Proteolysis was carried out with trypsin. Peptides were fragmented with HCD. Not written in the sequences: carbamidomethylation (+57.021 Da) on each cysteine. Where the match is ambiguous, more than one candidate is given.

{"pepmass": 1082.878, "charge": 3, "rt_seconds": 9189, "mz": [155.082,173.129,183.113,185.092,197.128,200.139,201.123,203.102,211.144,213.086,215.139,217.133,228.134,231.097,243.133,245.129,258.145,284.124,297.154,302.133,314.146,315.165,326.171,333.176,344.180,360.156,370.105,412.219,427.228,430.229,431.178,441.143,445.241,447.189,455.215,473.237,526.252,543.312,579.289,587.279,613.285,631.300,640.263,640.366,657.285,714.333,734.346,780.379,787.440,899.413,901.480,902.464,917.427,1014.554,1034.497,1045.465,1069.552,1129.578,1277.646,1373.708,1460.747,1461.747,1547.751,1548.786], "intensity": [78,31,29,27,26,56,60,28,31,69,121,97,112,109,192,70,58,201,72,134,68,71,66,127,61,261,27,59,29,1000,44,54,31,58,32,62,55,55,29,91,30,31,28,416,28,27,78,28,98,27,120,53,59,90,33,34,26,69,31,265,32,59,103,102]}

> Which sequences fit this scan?
LETEASTGQQLNSLNLSSPFDLNFPLPGEK
Certainty: secure

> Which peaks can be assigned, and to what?
m/z 333.176: y3 +GEK
m/z 430.229: y4 +P
m/z 543.312: y5 +L
m/z 640.366: y6 +P
m/z 787.440: y7 +F
m/z 901.480: y8 +N
m/z 1014.554: y9 +L
m/z 1129.578: y10 +D
m/z 1373.708: y12 +PF
m/z 1460.747: y13 +S
m/z 1547.751: y14 +S
m/z 243.133: b2 +LE
m/z 344.180: b3 +T
m/z 631.300: b6 +EAS
m/z 917.427: b9 +TGQ
m/z 1045.465: b10 +Q
m/z 258.145: y2-H2O
m/z 315.165: y3-H2O
m/z 412.219: y4-H2O
m/z 326.171: b3-H2O
m/z 455.215: b4-H2O
m/z 526.252: b5-H2O
m/z 613.285: b6-H2O
m/z 714.333: b7-H2O
m/z 899.413: b9-H2O
m/z 215.139: a2
m/z 155.082: PG internal
m/z 173.129: SL-CO internal
m/z 183.113: SL-H2O internal
m/z 185.092: SP internal
m/z 200.139: LN-CO internal
m/z 201.123: SL internal
m/z 203.102: ET-CO internal
m/z 211.144: PL internal
m/z 213.086: ET-H2O internal
m/z 217.133: PF-CO internal
m/z 228.134: LN internal
m/z 231.097: ET internal
m/z 245.129: PF internal
m/z 284.124: PGE internal
m/z 302.133: TEA internal
m/z 314.146: GQQ internal
m/z 360.156: PFD internal
m/z 427.228: GQQL internal
m/z 431.178: ETEA internal
m/z 447.189: SPFD internal
m/z 473.237: PFDL internal
m/z 587.279: PFDLN internal
m/z 734.346: PFDLNF internal

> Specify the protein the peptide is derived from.
Mini-chromosome maintenance complex-binding protein (MCMBP, Q9BTE3), residues 206 to 235.

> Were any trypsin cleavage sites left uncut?
There are none.

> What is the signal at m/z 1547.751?
mz=1547.751; ion=y14; description=the last 14 residues (SSPFDLNFPLPGEK), charge 1+